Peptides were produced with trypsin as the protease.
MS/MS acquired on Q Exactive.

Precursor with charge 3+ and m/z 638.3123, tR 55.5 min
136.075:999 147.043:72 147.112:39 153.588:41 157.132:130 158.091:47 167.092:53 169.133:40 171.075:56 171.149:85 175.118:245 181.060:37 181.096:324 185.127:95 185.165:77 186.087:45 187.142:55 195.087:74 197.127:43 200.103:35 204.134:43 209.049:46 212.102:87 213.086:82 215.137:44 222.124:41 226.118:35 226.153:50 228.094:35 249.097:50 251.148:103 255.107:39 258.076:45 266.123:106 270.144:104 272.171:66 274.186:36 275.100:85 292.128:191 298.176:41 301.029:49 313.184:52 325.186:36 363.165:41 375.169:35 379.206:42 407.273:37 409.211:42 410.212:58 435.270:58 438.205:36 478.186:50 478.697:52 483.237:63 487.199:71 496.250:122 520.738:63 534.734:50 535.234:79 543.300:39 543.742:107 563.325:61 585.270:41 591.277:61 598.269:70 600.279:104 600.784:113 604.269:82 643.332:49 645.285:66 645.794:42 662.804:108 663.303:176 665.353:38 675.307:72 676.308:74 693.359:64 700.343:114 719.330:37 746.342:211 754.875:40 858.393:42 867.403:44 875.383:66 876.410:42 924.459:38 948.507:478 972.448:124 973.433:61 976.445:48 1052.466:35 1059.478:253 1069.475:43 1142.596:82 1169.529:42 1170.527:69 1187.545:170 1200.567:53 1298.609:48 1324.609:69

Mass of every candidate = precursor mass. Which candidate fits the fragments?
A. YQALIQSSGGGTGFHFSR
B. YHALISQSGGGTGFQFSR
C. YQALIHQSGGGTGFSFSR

The answer is C.

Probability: 99%
Annotation: [(136.075, "Imm-Y"), (1059.478, "y11+"), (175.118, "y1+"), (292.128, "b2+"), (1187.545, "y12+"), (972.448, "y10+"), (496.250, "y4+"), (700.343, "y6+"), (662.804, "y13++"), (275.100, "b2-NH3+"), (1324.609, "y13+"), (1170.527, "y12-NH3+"), (435.270, "internal ALIH"), (313.184, "internal QAL"), (643.332, "y5+"), (158.091, "y1-NH3+"), (1169.529, "y12-H2O+"), (409.211, "y3+"), (379.206, "internal IHQ"), (363.165, "b3+"), (585.270, "y12-H2O++"), (924.459, "b8-NH3+")]